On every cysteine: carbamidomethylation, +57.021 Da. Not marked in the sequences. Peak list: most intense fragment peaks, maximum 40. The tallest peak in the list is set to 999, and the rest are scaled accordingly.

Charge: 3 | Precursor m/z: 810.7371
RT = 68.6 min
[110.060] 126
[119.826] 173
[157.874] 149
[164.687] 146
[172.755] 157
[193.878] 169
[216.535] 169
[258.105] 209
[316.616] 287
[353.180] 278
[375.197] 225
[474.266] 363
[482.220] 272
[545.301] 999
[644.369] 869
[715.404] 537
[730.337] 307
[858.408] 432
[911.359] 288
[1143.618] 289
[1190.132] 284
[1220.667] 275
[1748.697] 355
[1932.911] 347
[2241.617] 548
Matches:
#1 ELQEMVQAQAASGEELAVAVAER isolated at M+1, good
Mods: none; Molecular formula: C101H169N29O38S; Calculated monoisotopic mass: 2428.1904 Da; Intensity explained: 54%; Bonds covered: 7 of 22; Protein: Retinaldehyde-binding protein 1 (RLBP1, P12271); Taxon: Homo sapiens; Precursor neutral mass: 2429.189 Da (M+1 peak); Residues the ladder does not order: E1-V6, A8-L16, A21-R23
Annotated peaks:
375.197 → y3
474.266 → y4
545.301 → y5
644.369 → y6
715.404 → y7
730.337 → b6
858.408 → b7
353.180 → b3-H2O
482.220 → b4-H2O
258.105 → internal QE

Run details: Material from Homo sapiens was analysed. Protease used: trypsin. Fragmentation: HCD.